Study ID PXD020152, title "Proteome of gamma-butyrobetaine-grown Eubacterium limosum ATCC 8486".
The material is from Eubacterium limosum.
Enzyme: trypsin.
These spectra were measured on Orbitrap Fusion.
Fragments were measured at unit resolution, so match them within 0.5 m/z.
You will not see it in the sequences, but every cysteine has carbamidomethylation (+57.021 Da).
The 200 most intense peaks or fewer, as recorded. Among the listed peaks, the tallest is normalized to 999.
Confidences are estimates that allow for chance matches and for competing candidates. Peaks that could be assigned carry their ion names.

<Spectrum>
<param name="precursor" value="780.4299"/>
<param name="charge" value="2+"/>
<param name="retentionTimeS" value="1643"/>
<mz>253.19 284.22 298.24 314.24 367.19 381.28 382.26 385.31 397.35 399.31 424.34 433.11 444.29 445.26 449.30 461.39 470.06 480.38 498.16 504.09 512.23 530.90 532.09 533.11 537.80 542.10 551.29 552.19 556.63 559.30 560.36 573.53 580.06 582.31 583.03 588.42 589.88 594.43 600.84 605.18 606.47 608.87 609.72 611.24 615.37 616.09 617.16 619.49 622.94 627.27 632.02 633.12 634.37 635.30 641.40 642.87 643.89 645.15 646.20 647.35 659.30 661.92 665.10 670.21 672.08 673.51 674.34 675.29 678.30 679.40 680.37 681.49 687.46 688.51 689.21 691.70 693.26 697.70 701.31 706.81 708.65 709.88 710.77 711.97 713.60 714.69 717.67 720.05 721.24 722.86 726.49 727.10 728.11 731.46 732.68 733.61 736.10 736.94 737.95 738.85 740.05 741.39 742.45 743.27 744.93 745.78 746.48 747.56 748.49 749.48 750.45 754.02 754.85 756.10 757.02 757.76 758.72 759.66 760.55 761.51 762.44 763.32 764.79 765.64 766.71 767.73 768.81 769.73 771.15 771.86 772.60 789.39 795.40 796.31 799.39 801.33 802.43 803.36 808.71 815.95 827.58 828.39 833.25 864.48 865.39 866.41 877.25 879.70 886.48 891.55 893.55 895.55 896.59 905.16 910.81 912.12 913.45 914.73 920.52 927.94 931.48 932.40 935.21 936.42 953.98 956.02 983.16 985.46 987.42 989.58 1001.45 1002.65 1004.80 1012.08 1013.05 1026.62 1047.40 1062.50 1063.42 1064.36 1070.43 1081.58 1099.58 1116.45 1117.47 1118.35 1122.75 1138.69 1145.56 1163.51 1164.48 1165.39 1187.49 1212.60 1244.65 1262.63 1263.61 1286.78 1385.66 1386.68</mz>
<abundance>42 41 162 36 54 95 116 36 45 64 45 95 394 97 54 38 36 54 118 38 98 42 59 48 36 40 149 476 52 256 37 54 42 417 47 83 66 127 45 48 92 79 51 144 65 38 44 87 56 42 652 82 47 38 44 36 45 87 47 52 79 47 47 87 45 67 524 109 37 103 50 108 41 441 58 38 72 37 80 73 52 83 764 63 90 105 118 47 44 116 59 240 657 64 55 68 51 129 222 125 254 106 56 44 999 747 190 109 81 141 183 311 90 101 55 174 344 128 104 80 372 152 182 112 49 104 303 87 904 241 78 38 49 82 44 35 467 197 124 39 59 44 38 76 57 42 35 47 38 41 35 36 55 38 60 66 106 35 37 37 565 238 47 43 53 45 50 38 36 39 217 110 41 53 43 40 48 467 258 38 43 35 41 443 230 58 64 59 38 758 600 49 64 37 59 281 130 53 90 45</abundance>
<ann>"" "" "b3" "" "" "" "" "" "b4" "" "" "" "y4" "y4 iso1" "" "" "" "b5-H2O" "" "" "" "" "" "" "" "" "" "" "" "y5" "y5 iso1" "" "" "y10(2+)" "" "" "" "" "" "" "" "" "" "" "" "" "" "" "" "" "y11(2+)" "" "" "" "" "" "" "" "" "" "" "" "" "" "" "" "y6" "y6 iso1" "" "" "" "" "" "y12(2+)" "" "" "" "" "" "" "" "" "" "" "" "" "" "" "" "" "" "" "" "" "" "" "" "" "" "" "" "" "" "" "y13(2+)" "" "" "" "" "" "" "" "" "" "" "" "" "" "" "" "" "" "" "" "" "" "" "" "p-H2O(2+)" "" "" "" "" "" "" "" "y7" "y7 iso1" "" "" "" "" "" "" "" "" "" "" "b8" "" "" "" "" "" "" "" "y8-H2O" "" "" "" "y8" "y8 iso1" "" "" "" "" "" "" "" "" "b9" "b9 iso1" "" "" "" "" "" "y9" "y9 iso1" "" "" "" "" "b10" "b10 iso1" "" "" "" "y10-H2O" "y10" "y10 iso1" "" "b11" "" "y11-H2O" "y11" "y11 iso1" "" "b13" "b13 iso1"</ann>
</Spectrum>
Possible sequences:
  ALIVTMEKDDAVVR (confident)
Calculated monoisotopic mass: 1558.8389 Da; Matched intensity: 41%; From protein: Large ribosomal subunit protein uL4 (rplD, A0AAC9W202); Residues: 151-164; Taxon: Eubacterium limosum; Order not fixed by the main ion series: none